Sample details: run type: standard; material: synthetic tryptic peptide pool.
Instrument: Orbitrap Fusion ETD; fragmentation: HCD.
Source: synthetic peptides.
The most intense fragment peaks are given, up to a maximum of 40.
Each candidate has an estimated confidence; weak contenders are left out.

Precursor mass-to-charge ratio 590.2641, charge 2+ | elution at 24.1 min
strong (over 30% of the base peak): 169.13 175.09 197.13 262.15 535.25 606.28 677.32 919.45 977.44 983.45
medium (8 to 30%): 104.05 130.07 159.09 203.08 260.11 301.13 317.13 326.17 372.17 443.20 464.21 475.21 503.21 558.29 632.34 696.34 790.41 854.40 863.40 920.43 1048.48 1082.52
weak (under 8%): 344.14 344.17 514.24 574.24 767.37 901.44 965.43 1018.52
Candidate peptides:
* MAGGWAAASDSR [99%]
Elemental formula: C48H74N16O17S
Matched intensity: 58%
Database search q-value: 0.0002
Precursor neutral mass: 1178.514 Da
Peak assignments:
104.05: immonium M
159.09: immonium W
175.09: a(2)
203.08: b(2)
260.11: b(3)
262.15: y(2)
301.13: int. GGW
317.13: b(4)
372.17: int. AGGW
464.21: y(4)
475.21: a(5)
503.21: b(5)
535.25: y(5)
574.24: b(6)
606.28: y(6)
677.32: y(7)
863.40: y(8)
977.44: y(10)
1048.48: y(11)